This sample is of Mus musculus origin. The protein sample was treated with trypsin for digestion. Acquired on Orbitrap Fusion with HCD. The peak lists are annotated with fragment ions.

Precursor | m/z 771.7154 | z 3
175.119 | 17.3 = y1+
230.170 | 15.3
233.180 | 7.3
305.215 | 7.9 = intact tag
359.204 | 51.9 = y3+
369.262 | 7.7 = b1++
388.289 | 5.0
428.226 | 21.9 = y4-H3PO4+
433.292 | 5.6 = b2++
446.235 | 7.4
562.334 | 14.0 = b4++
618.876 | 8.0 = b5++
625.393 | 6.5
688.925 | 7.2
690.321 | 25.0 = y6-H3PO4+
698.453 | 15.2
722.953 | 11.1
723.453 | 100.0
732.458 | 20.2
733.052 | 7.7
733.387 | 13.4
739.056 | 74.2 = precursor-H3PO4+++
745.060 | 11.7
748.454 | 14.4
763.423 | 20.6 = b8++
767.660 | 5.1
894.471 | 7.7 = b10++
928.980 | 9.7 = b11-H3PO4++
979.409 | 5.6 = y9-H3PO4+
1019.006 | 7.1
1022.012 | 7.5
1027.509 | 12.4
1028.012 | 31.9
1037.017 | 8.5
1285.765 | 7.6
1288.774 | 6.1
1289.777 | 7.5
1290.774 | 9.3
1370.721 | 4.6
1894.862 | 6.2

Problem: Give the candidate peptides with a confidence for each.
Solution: (+304.21)-K(+304.21)QEELSSDFDS(+79.97)PSR
Estimated confidence: confident

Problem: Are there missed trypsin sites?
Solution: Yes, 1: after K1.